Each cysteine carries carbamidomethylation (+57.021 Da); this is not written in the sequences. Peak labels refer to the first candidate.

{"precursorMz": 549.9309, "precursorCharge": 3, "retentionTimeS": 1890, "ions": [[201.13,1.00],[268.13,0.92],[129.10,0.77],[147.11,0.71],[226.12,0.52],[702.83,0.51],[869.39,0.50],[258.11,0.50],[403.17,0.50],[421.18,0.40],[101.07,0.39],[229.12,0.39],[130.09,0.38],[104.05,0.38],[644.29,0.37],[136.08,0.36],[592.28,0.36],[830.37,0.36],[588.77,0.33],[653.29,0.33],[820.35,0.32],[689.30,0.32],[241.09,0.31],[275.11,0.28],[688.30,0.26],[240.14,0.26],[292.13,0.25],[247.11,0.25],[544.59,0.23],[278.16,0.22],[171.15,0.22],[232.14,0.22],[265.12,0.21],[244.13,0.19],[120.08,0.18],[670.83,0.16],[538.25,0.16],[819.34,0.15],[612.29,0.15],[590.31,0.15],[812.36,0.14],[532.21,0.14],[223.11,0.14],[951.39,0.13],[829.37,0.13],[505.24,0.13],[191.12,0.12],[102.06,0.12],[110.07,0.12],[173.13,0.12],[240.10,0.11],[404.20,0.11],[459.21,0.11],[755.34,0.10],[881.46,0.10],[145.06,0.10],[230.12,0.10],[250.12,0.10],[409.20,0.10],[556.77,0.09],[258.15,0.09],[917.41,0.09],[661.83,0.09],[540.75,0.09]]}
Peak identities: [(147.11, "y1"), (917.41, "y7"), (459.21, "y7 2+"), (538.25, "y9 2+"), (588.77, "y10 2+"), (653.29, "y11 2+"), (702.83, "y12 2+"), (145.06, "b2"), (244.13, "b3"), (129.10, "y1-H2O"), (130.09, "y1-NH3"), (258.15, "y2-H2O"), (556.77, "y10-CH4SO 2+"), (644.29, "y11-H2O 2+"), (670.83, "y12-CH4SO 2+"), (226.12, "b3-H2O"), (102.06, "Imm-E"), (104.05, "Imm-M"), (110.07, "Imm-H")]
Match: GSVVETGTHDELM(ox)EK 99%
Molecular formula: C67H110N18O28S; Calculated mass: 1646.7458 Da; Precursor error: +15.2 ppm; Intensity explained: 32%; Observed mass: 1646.771 Da; Residues whose order the peaks leave open: G1-S2, G7-T8, H9-E14
Likely also present: DLGGYSTGDGR (2+, m/z 549.25): b2 229.12, y2 232.14, y5 505.24, y6 592.28, y7 755.34, y8 812.36, y9 869.39

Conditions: Experimental condition: material: bacterial cells; medium: meat simulation medium; time: exponential growth phase. Proteins were proteolysed with trypsin. MS2 spectra: HCD, acquired on Q Exactive HF-X.